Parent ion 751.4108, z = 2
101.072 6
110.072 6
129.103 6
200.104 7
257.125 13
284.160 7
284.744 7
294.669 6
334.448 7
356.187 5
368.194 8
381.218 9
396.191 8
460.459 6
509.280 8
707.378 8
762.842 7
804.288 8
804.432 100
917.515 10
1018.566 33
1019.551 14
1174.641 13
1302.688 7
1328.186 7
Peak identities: 509.28: y5, 707.38: y7, 804.43: y8, 917.52: y9, 1018.57: y10, 1174.64: y12, 200.10: b2, 257.13: b3, 101.07: imm(Q)
Possible sequences:
  AQGAGVTLPPTPSGSR[Label:13C(6)], almost certain, 99%
Elemental formula: C57[13C]6H106N20O22 | Monoisotopic mass: 1500.7992 Da | Cleavages seen: 8 of 15 | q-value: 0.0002 | Measured neutral mass: 1500.807 Da | Order taken from the database: A1-Q2, G5-V6, P10-T11, P12-R16

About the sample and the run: The sample is from Homo sapiens. Digested with trypsin. Acquisition: HCD on Q Exactive.